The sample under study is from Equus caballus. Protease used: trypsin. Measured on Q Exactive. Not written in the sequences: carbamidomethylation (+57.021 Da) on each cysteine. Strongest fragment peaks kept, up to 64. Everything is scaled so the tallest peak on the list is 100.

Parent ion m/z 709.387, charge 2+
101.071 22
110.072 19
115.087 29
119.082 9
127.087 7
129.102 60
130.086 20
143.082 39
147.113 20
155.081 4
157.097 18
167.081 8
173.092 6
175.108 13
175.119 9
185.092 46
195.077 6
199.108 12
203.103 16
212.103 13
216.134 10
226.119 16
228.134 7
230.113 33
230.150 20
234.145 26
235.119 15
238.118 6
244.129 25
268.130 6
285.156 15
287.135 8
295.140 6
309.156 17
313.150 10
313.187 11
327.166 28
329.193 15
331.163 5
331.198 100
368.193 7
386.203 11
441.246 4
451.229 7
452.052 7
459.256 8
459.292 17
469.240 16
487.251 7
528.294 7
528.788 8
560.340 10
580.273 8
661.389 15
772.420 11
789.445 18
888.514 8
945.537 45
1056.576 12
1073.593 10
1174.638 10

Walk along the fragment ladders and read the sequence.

For precursor m/z 709.387 and charge 2+: neutral mass 1416.759 Da.

y series, C-terminal end first, starting from the mass of water plus a proton (19.018):
y1 147.113: +128.095 = K
y2 234.145: +87.032 = S
y3 331.198: +97.053 = P
y4 459.292: +128.094 = K
y5 560.340: +101.048 = T
y6 661.389: +101.049 = T
y7 789.445: +128.056 = Q
y8 888.514: +99.069 = V
y9 945.537: +57.023 = G
y10 1073.593: +128.056 = Q
y11 1174.638: +101.045 = T
Subtract the last y ion from the whole peptide (MH+): 243.13 = a gap consistent with D + K, or R + S

Reading the b ions from the N-terminus, with a proton (1.007) as the start:
b2 143.082: +142.075 = perhaps A + A
b3 244.129: +101.047 = T

That gives <142.075>TTQGVQTTKPSK; these steps do not settle the rest.

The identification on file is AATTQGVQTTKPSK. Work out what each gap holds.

142.075 Da is AA, whose residues add up to 142.074.
Peptide mass: 1416.757 Da (calculated).

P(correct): 99%
Ion assignments: immonium Q at 101.071; a2+ at 115.087; y1-H2O+ at 129.102; y1-NH3+ at 130.086; b2+ at 143.082; y1+ at 147.113; int AT-H2O at 155.081; int GV at 157.097; int PS-H2O at 167.081; int AT at 173.092; int TT-CO at 175.108; int PS at 185.092; int TT at 203.103; int TQ-H2O at 212.103; a3+ at 216.134; b3-H2O+ at 226.119; int VQ at 228.134; int TQ at 230.113; int TK at 230.150; y2+ at 234.145; b3+ at 244.129; int QGV at 285.156; int TQG at 287.135; int TTQ-H2O at 313.150; y3-H2O+ at 313.187; b4-H2O+ at 327.166; int TTQ at 331.163; y3+ at 331.198; int TQGV at 386.203; int QTTK at 459.256; y4+ at 459.292; y10-H2O++ at 528.294; y10-NH3++ at 528.788; y5+ at 560.340; y6+ at 661.389; y7-NH3+ at 772.420; y7+ at 789.445; y8+ at 888.514; y9+ at 945.537; y10-NH3+ at 1056.576; y10+ at 1073.593; y11+ at 1174.638